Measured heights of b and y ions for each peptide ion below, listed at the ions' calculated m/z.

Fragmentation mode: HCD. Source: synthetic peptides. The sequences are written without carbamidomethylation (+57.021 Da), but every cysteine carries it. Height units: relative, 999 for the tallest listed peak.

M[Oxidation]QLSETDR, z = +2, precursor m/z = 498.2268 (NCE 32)
175.119	270	y1
276.101	270	b2
290.146	80	y2
389.185	150	b3
391.194	160	y3
520.236	150	y4
607.268	999	y5
720.352	819	y6
848.411	300	y7

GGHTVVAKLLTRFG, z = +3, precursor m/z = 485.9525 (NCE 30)
223.108	50	y2
252.109	150	b3
353.157	140	b4
353.716	30	y6^2+
375.716	40	b8^2+
379.209	50	y3
417.763	80	y7^2+
432.259	170	b9^2+
452.225	160	b5
453.282	60	y8^2+
480.257	569	y4
488.801	30	b10^2+
502.816	50	y9^2+
551.294	210	b6
593.341	999	y5
602.874	200	y11^2+
622.331	280	b7
706.425	699	y6
750.426	60	b8
834.520	60	y7
905.557	60	y8
1004.625	30	y9

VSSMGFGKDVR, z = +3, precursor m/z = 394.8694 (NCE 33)
175.119	150	y1
187.108	70	b2
274.187	999	y2
287.669	40	y5^2+
361.203	60	y6^2+
389.214	80	y3
389.714	150	y7^2+
455.234	110	y8^2+
498.750	60	y9^2+
517.309	40	y4
542.266	60	y10^2+
574.331	320	y5
721.399	140	y6
778.421	539	y7
909.461	100	y8

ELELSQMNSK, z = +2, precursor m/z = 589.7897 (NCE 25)
147.113	40	y1
234.145	70	y2
243.134	250	b2
304.147	10	y5^2+
347.663	20	y6^2+
348.188	120	y3
372.177	160	b3
404.205	50	y7^2+
468.726	50	y8^2+
479.228	210	y4
485.261	20	b4
525.268	20	y9^2+
607.287	220	y5
694.319	999	y6
807.403	450	y7
936.445	440	y8

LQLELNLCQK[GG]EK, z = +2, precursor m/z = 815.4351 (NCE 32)
147.113	50	y1
242.150	999	b2
276.155	40	y2
355.234	210	b3
484.277	150	b4
518.293	210	y3
573.800	50	y8^2+
597.361	30	b5
646.352	140	y4
694.864	50	y10^2+
711.404	20	b6
806.383	500	y5
824.488	40	b7
919.467	350	y6
1033.510	679	y7
1146.594	519	y8
1275.636	420	y9
1354.715	20	b10
1388.720	629	y10

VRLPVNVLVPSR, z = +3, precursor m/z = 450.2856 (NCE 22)
175.119	20	y1
180.106	80	y3^2+
229.640	50	y4^2+
233.660	50	b4^2+
262.151	10	y2
283.195	20	b5^2+
286.182	20	y5^2+
335.716	30	y6^2+
340.216	270	b6^2+
359.204	999	y3
369.261	50	b3
389.750	639	b7^2+
446.292	180	b8^2+
458.272	839	y4
495.827	50	b9^2+
565.382	210	b5
571.356	829	y5
670.425	120	y6
679.425	679	b6
778.493	529	b7
784.468	60	y7
891.577	220	b8
990.646	30	b9

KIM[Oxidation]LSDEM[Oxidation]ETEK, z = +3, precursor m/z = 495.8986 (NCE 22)
147.113	320	y1
195.114	20	b3^2+
242.186	70	b2
251.657	40	b4^2+
276.155	140	y2
295.173	320	b5^2+
327.144	380	y5^2+
352.686	80	b6^2+
377.203	430	y3
389.222	549	b3
391.665	250	y6^2+
417.207	160	b7^2+
449.179	200	y7^2+
490.725	260	b8^2+
492.695	190	y8^2+
502.306	689	b4
506.246	999	y4
549.237	160	y9^2+
555.246	90	b9^2+
589.338	260	b5
605.770	140	b10^2+
622.755	20	y10^2+
653.281	839	y5
670.291	30	b11^2+
704.365	839	b6
782.324	260	y6
833.407	380	b7
897.351	360	y7
980.443	50	b8
984.383	50	y8
1109.485	10	b9